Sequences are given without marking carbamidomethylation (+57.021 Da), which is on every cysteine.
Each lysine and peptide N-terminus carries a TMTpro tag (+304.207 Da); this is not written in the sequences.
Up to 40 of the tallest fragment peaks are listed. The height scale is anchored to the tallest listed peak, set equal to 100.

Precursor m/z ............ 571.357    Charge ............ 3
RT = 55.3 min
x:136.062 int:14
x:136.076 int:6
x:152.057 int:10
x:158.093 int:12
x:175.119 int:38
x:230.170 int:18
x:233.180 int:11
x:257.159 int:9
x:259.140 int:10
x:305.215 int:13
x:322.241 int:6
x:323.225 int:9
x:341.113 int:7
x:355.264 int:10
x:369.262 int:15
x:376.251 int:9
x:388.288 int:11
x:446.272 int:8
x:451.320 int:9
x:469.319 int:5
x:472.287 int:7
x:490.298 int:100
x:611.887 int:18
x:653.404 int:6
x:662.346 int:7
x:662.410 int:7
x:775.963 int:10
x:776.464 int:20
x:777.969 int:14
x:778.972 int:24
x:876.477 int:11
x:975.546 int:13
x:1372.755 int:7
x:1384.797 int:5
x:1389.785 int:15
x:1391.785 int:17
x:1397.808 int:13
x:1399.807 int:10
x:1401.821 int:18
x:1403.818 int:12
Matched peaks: 175.119: y1 +R, 490.298: y4 +TLT, 662.346: y6 +GD, 876.477: y8 +TL, 975.546: y9 +V, 369.262: b1²⁺ +K, 469.319: b3²⁺ +VT, 611.887: b6²⁺ +LGD, 662.410: b7²⁺ +T, 158.093: y1-NH3, 259.140: y2-NH3, 472.287: y4-H2O, 653.404: b7-H2O²⁺, 305.215: intact tag
Assignment: KVTLGDTLTR
Conf.: very strong
Not ruled out: none
Molecular formula: C63[13C]14H136N16[15N]4O22
Calculated monoisotopic mass: 1711.0489 Da
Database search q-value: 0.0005
Protein: Apoptotic chromatin condensation inducer in the nucleus (Acin1, Q9JIX8)
Protein positions: 969-978
Taxon: Mus musculus
Measured neutral mass: 1711.049 Da
Stretches of unproven order: G5-D6, L8-T9

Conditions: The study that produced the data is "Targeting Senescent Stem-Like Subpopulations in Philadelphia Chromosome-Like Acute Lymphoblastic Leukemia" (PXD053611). Taxon: Mus musculus. Cells were lysed, digested, desalted and labelled with TMT16, then pooled. The pool was separated by high-pH HPLC into 40 fractions concatenated to 20. Phosphopeptides were enriched with TiO2 and analysed on a Q Exactive HF. Sample conditions: run type: fraction series; material: leukemia cells from xenograft; health: CRLF2-rearranged Ph-like B-cell acute lymphoblastic leukemia; treatment: ruxolitinib in vivo; extract: TiO2 phosphopeptide enrichment; mixed channels: ruxolitinib 0, 3, 7, 28, 56 days in two xenograft models; fraction: 2. The sample was digested using trypsin. Instrument: Q Exactive HF; fragmentation: HCD.